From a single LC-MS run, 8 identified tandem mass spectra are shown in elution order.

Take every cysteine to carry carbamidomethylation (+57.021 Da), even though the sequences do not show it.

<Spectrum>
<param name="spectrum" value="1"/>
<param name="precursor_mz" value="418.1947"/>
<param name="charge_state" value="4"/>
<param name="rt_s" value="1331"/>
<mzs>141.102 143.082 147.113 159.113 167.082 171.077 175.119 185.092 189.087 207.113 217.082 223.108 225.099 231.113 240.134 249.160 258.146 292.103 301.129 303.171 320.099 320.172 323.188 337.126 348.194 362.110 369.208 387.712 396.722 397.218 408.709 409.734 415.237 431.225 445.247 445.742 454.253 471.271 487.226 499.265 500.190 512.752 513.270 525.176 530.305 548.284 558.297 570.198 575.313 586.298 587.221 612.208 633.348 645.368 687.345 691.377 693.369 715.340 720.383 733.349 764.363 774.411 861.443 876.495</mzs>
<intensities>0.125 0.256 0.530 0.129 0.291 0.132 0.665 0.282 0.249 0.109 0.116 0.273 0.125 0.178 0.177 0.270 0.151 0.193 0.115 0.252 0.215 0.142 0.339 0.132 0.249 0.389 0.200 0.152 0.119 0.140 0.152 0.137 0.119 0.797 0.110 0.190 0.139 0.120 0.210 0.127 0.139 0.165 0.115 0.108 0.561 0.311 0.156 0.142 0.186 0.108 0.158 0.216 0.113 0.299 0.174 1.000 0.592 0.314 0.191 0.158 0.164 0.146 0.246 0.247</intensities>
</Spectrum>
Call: NGSHYSYSENRVEK
Confidence: 0.90
Other possibilities: none in contention
Modifications: none
Explained intensity: 19%
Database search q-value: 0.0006
Fragment ions: y1 = 147.113, y5 = 645.368, y5^2+ = 323.188, y6 = 774.411, y6^2+ = 387.712, y7 = 861.443, y7^2+ = 431.225, y8^2+ = 512.752, y2-18 = 258.146

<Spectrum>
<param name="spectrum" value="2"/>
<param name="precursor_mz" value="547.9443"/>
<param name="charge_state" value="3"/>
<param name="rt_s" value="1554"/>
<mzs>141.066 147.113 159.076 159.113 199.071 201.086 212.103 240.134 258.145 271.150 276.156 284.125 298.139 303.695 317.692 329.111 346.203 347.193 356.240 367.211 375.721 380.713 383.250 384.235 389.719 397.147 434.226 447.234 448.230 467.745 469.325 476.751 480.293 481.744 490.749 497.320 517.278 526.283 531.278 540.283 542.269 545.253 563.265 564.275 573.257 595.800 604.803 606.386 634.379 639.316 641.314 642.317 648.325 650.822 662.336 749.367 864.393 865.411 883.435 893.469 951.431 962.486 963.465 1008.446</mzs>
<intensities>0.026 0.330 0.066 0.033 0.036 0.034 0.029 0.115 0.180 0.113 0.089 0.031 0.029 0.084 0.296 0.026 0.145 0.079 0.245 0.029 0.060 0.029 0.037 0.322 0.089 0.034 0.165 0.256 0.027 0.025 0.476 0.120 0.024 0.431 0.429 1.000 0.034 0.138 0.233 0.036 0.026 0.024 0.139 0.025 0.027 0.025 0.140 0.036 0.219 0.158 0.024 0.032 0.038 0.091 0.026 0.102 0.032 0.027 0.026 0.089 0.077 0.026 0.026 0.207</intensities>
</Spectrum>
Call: RNIIHGSDSVESAEK
Confidence: 0.99
Other possibilities: none in contention
Modifications: none
Explained intensity: 86%
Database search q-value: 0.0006
Fragment ions: y1 = 147.113, y2 = 276.156, y3 = 347.193, y4 = 434.226, y5 = 563.265, y6 = 662.336, y7 = 749.367, y8 = 864.393, y9 = 951.431, y10 = 1008.446, y11^2+ = 573.257, b2 = 271.150, b3 = 384.235, b4 = 497.320, b5 = 634.379, b5^2+ = 317.692, b6^2+ = 346.203, b7^2+ = 389.719, b8 = 893.469, b8^2+ = 447.234, b9^2+ = 490.749, b10^2+ = 540.283, b11^2+ = 604.803, b12^2+ = 648.325, y2-18 = 258.145, y5-18 = 545.253, b3-17 = 367.211, b4-17 = 480.293, b7-18^2+ = 380.713, b9-18 = 962.486, b9-17 = 963.465, b9-18^2+ = 481.744, b10-18^2+ = 531.278, b11-18^2+ = 595.800, b12-18^2+ = 639.316, a3 = 356.240, a4 = 469.325, a5 = 606.386, parent-17^3+ = 542.269, int(SA-18) = 141.066, int(SA) = 159.076, int(AE) = 201.086, int(HGSD) = 397.147

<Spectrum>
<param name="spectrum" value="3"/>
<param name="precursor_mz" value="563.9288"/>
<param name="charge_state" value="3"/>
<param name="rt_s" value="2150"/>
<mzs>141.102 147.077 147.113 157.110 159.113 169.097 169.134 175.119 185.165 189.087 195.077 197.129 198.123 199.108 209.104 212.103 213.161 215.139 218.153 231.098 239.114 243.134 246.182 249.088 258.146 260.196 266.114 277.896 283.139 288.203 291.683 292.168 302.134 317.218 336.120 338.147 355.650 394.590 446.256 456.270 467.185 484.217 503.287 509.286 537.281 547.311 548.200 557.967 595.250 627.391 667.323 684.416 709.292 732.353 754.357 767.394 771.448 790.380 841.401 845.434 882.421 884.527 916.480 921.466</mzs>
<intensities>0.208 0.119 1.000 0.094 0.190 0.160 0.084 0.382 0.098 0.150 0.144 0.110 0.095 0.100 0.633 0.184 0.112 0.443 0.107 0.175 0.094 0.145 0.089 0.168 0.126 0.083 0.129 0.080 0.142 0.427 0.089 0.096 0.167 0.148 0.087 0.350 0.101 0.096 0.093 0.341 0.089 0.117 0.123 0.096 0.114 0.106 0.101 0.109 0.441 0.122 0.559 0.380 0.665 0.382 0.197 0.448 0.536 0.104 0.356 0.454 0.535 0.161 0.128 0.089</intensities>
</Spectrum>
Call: AHEEQNVDGYTEAVK
Confidence: 0.99
Other possibilities: none in contention
Modifications: none
Explained intensity: 36%
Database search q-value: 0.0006
Fragment ions: y1 = 147.113, y2 = 246.182, y3 = 317.218, y3^2+ = 159.113, y4 = 446.256, y5 = 547.311, y7 = 767.394, y8 = 882.421, b2 = 209.104, b3 = 338.147, b4 = 467.185, b5 = 595.250, b6 = 709.292, int(TEA) = 302.134, int(DGY) = 336.120

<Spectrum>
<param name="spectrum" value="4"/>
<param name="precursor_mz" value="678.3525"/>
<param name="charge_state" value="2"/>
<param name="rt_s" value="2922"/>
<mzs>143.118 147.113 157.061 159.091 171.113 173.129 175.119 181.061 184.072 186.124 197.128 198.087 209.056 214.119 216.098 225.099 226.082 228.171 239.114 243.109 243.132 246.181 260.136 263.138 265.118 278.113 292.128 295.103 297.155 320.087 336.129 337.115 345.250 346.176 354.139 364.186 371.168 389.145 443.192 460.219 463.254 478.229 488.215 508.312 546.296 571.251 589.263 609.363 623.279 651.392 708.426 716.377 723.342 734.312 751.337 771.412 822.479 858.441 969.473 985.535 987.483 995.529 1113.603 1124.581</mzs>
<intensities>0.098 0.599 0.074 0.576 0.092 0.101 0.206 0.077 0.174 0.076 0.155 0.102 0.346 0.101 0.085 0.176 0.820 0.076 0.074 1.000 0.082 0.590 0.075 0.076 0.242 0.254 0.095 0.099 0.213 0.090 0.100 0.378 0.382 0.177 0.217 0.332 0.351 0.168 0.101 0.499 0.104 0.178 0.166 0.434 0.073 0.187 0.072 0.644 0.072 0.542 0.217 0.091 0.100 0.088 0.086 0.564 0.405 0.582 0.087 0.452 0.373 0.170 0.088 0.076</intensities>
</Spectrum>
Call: NQQYNVTYVVK
Confidence: 0.99
Other possibilities: none in contention
Modifications: none
Explained intensity: 53%
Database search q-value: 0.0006
Fragment ions: y1 = 147.113, y2 = 246.181, y3 = 345.250, y4 = 508.312, y5 = 609.363, y6 = 708.426, y7 = 822.479, y8 = 985.535, y9 = 1113.603, b2 = 243.109, b3 = 371.168, y2-18 = 228.171, b2-18 = 225.099, b2-17 = 226.082, b3-17 = 354.139, int(NV-28) = 186.124, int(NV) = 214.119, int(YV) = 263.138, int(TY) = 265.118, int(YN) = 278.113, int(QY) = 292.128, int(VTY-18) = 346.176, int(VTY) = 364.186, int(VTYV) = 463.254, int(YNVT) = 478.229

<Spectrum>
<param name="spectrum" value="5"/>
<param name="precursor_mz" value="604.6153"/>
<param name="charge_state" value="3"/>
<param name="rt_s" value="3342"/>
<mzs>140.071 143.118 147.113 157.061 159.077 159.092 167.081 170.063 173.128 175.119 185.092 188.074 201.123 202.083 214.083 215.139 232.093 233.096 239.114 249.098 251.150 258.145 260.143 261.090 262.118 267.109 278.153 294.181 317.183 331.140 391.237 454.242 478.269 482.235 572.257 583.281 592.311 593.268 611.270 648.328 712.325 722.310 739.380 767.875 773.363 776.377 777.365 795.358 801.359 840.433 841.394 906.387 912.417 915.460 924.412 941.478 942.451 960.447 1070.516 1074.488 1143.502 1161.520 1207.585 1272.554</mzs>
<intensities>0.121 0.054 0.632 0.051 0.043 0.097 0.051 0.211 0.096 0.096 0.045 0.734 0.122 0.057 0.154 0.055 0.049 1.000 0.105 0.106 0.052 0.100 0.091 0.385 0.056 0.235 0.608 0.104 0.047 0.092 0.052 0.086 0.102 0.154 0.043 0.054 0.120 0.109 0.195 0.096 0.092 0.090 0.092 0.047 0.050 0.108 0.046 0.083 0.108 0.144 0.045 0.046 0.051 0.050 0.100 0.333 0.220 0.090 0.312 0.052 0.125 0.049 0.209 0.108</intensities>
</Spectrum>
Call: MESSGIHETTFNSIMK
Confidence: 0.99
Other possibilities: none in contention
Modifications: none
Explained intensity: 57%
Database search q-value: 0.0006
Fragment ions: y1 = 147.113, y2 = 278.153, y3 = 391.237, y4 = 478.269, y5 = 592.311, y6 = 739.380, y7 = 840.433, y8 = 941.478, y9 = 1070.516, y10 = 1207.585, y14^2+ = 776.377, b2 = 261.090, y2-18 = 260.143, a2 = 233.096, int(SI-28) = 173.128, int(SI) = 201.123, int(NS) = 202.083, int(SSG-18) = 214.083, int(SSG) = 232.093, int(HE-28) = 239.114, int(HE-18) = 249.098, int(IH) = 251.150, int(SGI) = 258.145, int(FN) = 262.118, int(HE) = 267.109

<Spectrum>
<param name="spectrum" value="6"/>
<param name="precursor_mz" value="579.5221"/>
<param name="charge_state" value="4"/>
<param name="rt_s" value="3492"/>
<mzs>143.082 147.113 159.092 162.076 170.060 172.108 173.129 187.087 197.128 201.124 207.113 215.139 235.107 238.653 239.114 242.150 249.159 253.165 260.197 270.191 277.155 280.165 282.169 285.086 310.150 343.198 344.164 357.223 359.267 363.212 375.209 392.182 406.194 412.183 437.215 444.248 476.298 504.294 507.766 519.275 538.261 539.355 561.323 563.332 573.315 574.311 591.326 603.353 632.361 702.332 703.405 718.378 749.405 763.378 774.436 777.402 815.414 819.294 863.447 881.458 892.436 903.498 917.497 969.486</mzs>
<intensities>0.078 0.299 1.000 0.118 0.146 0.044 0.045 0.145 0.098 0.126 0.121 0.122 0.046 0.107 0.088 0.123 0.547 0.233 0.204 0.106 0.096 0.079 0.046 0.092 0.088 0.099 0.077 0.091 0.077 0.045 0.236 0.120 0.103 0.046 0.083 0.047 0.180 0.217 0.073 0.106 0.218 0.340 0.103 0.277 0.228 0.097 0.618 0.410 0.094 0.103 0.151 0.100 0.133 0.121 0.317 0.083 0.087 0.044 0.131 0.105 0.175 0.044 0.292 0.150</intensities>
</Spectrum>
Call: LRSFSWDNCDEGKDPM[Oxidation]VLK via the M+2 peak
Confidence: 0.98
Other possibilities: none in contention
Modifications: oxidation on M16
Explained intensity: 50%
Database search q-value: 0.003
Fragment ions: y1 = 147.113, y2 = 260.197, y3 = 359.267, y5 = 603.353, y6 = 718.378, y8 = 903.498, b2 = 270.191, b3 = 357.223, b4 = 504.294, b5 = 591.326, b6 = 777.402, b7 = 892.436, y5-64 = 539.355, y9-18^2+ = 507.766, y12-18^2+ = 702.332, b2-17 = 253.165, b5-18 = 573.315, a4 = 476.298, a5 = 563.332, a6 = 749.405, int(PM[Oxidation]V) = 344.164, immonium W = 159.092

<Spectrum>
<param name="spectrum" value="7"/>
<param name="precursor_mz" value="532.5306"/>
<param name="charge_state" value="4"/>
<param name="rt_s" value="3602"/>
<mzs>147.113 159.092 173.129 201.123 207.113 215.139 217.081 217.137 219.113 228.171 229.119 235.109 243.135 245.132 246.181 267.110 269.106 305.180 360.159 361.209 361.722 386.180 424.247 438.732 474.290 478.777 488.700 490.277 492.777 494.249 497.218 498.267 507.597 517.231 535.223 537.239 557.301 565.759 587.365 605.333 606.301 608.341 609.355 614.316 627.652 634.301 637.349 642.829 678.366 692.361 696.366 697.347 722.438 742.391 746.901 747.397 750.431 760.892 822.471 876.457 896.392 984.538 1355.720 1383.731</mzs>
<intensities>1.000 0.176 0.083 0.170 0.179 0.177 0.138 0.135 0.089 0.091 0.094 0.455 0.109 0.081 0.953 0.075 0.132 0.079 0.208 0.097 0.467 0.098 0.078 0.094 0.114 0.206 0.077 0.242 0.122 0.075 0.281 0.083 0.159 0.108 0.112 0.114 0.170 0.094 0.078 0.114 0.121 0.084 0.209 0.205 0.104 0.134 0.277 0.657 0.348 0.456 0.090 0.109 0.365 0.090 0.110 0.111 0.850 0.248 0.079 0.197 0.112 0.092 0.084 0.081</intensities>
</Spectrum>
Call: YAVRFIPHENGVHMIDVK via the M+2 peak
Confidence: 0.99
Other possibilities: none in contention
Modifications: none
Explained intensity: 69%
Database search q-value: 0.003
Fragment ions: y1 = 147.113, y2 = 246.181, y3 = 361.209, y4 = 474.290, y5 = 605.333, y6 = 742.391, b2 = 235.109, b4 = 490.277, b5 = 637.349, b6 = 750.431, b7^2+ = 424.247, b8 = 984.538, b8^2+ = 492.777, b9^2+ = 557.301, b10^2+ = 614.316, b11^2+ = 642.829, b12 = 1383.731, b12^2+ = 692.361, b13^2+ = 760.892, b13^3+ = 507.597, y2-18 = 228.171, a2 = 207.113, a5 = 609.355, a6 = 722.438, a12 = 1355.720, int(ID-28) = 201.123, int(MI-28) = 217.137, int(ID) = 229.119, int(MI) = 245.132, int(HE) = 267.110, int(HM) = 269.106, int(MID) = 360.159, int(HMID) = 497.218, int(PHENG) = 535.223

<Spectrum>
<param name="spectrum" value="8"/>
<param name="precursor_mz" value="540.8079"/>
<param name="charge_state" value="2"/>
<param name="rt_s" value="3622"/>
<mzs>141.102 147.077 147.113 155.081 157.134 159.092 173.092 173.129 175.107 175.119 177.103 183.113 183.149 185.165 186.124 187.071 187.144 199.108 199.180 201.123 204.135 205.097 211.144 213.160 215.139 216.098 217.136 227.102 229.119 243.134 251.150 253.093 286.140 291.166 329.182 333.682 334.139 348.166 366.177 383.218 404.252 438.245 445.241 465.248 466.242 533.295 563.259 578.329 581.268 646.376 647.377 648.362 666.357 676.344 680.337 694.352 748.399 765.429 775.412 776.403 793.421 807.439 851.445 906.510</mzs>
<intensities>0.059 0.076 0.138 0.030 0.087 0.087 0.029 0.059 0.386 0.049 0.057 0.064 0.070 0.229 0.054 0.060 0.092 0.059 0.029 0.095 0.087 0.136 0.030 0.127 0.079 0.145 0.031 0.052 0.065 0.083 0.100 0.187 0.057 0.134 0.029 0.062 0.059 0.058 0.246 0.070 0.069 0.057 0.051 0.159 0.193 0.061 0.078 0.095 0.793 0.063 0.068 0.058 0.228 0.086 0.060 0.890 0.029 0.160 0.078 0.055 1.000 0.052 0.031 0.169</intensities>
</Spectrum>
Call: SQIHDIVLVG
Confidence: 0.99
Other possibilities: none in contention
Modifications: none
Explained intensity: 67%
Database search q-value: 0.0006
Fragment ions: y2 = 175.107, b2 = 216.098, b3 = 329.182, b4 = 466.242, b5 = 581.268, b6 = 694.352, b7 = 793.421, b8 = 906.510, b5-18 = 563.259, b6-18 = 676.344, b7-18 = 775.412, b8-17^2+ = 445.241, a4 = 438.245, a6 = 666.357, a7 = 765.429, int(IV-28) = 185.165, int(DI-28) = 201.123, int(IV) = 213.160, int(DI) = 229.119, int(IH) = 251.150, int(HD) = 253.093, int(IHD) = 366.177, int(HDIV) = 465.248

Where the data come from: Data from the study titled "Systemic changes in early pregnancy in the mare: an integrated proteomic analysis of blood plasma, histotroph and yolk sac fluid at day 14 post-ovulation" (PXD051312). The sample is from Equus caballus. Proteins were proteolysed with trypsin. MS/MS fragmentation: HCD.